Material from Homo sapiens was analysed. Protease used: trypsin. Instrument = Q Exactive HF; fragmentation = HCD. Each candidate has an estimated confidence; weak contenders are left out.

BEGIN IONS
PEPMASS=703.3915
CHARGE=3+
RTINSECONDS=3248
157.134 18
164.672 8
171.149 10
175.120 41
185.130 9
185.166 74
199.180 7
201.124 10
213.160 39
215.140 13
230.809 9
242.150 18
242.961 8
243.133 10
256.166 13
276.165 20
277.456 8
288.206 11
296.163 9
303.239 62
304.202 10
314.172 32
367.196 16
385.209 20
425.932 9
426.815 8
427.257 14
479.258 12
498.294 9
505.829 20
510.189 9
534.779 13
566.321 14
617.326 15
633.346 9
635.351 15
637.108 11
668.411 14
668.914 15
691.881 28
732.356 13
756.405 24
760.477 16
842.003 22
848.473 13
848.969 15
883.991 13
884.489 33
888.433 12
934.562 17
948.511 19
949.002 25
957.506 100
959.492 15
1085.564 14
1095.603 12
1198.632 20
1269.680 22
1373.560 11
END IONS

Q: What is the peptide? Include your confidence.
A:
1. VLEAK(+56.03)ELALQPKDDIVDR (confidence 90%)

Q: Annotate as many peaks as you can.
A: 157.13 = internal LA-28; 175.12 = y1; 185.13 = internal LA; 185.17 = a2; 213.16 = b2; 215.14 = internal LE-28; 242.15 = internal LQ; 243.13 = internal LE; 256.17 = internal AK(+56.03); 296.16 = internal K(+56.03)E-18; 314.17 = internal K(+56.03)E; 385.21 = internal EAK(+56.03); 427.26 = internal K(+56.03)EL; 479.26 = y8^2; 498.29 = internal LEAK(+56.03); 534.78 = y9-17^2; 617.33 = y5; 635.35 = y11^2; 691.88 = y12^2; 732.36 = y6; 756.41 = y13^2; 848.47 = y14^2; 848.97 = y14^2 iso1; 883.99 = y15^2; 948.51 = y16^2; 957.51 = y8; 1085.56 = y9; 1198.63 = y10; 1269.68 = y11

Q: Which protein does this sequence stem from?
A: Glycine--tRNA ligase (GARS1, P41250), residues 104 to 121.

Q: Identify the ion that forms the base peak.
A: The ion at m/z 957.506 is y8, corresponding to the last 8 residues (PKDDIVDR), charge 1+.

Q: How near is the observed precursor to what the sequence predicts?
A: By calculation the m/z is 703.3914, which means an error of +0.1 ppm.

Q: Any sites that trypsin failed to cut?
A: The missed-cleavage count is 1, with no cut after K12.